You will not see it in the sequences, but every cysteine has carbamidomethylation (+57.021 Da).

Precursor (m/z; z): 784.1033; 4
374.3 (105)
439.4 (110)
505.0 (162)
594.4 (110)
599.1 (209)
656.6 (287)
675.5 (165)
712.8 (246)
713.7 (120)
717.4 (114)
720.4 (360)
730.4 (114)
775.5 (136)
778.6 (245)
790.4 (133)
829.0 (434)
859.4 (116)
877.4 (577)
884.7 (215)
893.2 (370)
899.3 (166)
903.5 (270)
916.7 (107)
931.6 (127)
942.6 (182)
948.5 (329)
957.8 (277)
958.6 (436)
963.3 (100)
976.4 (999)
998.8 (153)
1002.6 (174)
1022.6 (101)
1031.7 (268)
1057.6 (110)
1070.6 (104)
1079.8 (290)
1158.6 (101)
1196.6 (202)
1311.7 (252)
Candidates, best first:
1. CYEHTGEVPFEETMINGHVLDENREK (confidence 90%)
Mods: only the fixed ones
Mass error: -2.4 ppm
Backbone bonds with an ion: 8 of 25
Ion assignments:
374.3 (105) ?
439.4 (110) b7²⁺
505.0 (162) ?
594.4 (110) ?
599.1 (209) y10²⁺
656.6 (287) ?
675.5 (165) y5 or b11²⁺
712.8 (246) ?
713.7 (120) ?
717.4 (114) ?
720.4 (360) y18³⁺
730.4 (114) b6-H2O
775.5 (136) ?
778.6 (245) ?
790.4 (133) y6
829.0 (434) ?
859.4 (116) b7-H2O
877.4 (577) b7
884.7 (215) ?
893.2 (370) y15²⁺
899.3 (166) ?
903.5 (270) y7
916.7 (107) ?
931.6 (127) ?
942.6 (182) ?
948.5 (329) y16-H2O²⁺ or a8
957.8 (277) y16²⁺
958.6 (436) ?
963.3 (100) ?
976.4 (999) b8
998.8 (153) ?
1002.6 (174) y8
1022.6 (101) ?
1031.7 (268) ?
1057.6 (110) b18-H2O²⁺
1070.6 (104) y18-H2O²⁺
1079.8 (290) y18²⁺
1158.6 (101) ?
1196.6 (202) y10
1311.7 (252) ?

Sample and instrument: Recorded for this sample: run type: fraction series; organism: Candidatus Nanohaloarchaeum antarcticus with Halorubrum lacusprofundi (enrichment co-culture); material: cells (whole cell protein extract); extract: SDS-PAGE gel slice, in-gel trypsin digest; fraction: gel slice 95-175 kDa. Digest: trypsin. Instrument of acquisition: Orbitrap Fusion Lumos. The fragment scans are low resolution (about ±0.5 m/z).